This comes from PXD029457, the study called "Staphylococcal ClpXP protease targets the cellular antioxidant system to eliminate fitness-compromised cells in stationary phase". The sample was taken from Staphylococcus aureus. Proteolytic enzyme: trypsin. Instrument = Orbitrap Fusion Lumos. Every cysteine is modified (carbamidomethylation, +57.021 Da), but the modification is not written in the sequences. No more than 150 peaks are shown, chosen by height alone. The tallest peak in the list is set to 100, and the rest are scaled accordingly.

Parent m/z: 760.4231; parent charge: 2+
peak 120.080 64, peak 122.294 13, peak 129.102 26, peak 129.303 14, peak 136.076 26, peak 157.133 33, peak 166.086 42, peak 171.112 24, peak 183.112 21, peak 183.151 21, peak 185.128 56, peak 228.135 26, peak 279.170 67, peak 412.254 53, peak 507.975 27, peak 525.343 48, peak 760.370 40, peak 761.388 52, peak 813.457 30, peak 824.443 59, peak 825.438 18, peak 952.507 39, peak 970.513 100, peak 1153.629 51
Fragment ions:
* 166.09 = y1
* 279.17 = y2
* 185.13 = b2
* 412.25 = b4
* 525.34 = b5
* 970.51 = b9
* 824.44 = b8-H2O
* 952.51 = b9-H2O
* 157.13 = a2
* 228.14 = LN internal
* 120.08 = imm F
Likeliest peptide: IALNLSETQLSALF
Confidence: 0.90
Not ruled out: nothing close
Mods: none
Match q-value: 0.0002
Observed mass: 1518.832 Da
Termini: one end was not made by the enzyme